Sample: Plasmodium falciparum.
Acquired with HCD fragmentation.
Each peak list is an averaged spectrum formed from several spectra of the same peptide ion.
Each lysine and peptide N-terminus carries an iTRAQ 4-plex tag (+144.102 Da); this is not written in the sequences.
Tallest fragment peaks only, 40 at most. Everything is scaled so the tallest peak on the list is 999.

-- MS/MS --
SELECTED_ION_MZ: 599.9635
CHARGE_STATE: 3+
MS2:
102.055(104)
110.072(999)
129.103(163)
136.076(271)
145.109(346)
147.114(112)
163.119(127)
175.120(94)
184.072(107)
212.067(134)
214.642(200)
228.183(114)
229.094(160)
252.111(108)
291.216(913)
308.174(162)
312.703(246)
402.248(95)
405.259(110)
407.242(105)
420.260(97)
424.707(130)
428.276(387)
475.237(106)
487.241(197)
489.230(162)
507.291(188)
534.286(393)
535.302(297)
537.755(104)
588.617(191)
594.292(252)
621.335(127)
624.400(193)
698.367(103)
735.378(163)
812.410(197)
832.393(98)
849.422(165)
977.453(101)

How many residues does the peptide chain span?
Length: 12 residues.

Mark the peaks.
y1 at 291.216, y2 at 420.260, y3 at 507.291, y4 at 621.335, y5 at 735.378, y6 at 849.422, b1 at 308.174, b2 at 407.242, b3 at 535.302, b4 at 698.367, b5 at 812.410, b6^2 at 475.237, y2-H2O at 402.248, y6-NH3 at 832.393, p-NH3^3 at 594.292, internal NN at 229.094, internal NH at 252.111, immonium E at 102.055, immonium H at 110.072, immonium Y at 136.076, intact tag at 145.109

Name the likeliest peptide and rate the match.
- YVQYNHNNNSEK (99%)